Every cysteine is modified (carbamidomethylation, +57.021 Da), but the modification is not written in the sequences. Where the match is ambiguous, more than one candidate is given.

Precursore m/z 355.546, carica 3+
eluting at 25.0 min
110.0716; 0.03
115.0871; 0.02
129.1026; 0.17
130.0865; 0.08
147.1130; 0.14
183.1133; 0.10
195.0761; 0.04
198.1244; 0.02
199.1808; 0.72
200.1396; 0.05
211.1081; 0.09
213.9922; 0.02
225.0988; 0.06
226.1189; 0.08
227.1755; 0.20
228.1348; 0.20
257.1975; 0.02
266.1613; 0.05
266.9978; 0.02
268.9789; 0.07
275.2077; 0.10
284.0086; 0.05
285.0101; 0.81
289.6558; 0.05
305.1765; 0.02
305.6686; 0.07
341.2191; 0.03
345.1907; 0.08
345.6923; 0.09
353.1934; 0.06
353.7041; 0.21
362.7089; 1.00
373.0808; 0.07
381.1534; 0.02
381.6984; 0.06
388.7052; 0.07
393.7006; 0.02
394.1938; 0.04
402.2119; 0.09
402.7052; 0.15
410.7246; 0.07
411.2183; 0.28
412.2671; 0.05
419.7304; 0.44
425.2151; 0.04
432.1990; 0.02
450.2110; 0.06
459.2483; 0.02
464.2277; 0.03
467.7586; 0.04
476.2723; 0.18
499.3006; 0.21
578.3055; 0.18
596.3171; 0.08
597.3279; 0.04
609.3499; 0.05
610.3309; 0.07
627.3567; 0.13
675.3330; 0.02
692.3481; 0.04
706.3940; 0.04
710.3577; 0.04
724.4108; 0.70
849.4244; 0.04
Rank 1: LLNPQSHKK
How sure: secure
Elemental formula: C47H81N15O13
Calculated mass: 1063.6138 Da
Share of listed intensity explained: 71%
From protein: Ceramide kinase-like protein (CERKL, Q49MI3)
Protein positions: 172-180
Measured neutral mass: 1063.616 Da
Order taken from the database: none
Annotated peaks:
147.1130 y1 +K
275.2077 y2 +K
412.2671 y3 +H
499.3006 y4 +S
627.3567 y5 +Q
724.4108 y6 +P
362.7089 y6++
419.7304 y7++ +N
476.2723 y8++ +L
227.1755 b2 +LL
341.2191 b3 +N
129.1026 y1-H2O
130.0865 y1-NH3
257.1975 y2-H2O
198.1244 y3-NH3++
609.3499 y5-H2O
610.3309 y5-NH3
305.1765 y5-H2O++
305.6686 y5-NH3++
706.3940 y6-H2O
353.7041 y6-H2O++
410.7246 y7-H2O++
411.2183 y7-NH3++
467.7586 y8-NH3++
199.1808 a2
200.1396 internal-LN-CO
225.0988 internal-SH
226.1189 internal-PQ
228.1348 internal-LN
266.1613 internal-HK
353.1934 internal-SHK
450.2110 internal-PQSH
578.3055 internal-PQSHK
110.0716 imm(H)

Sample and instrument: The sample material stems from Homo sapiens. Dissociation method: HCD.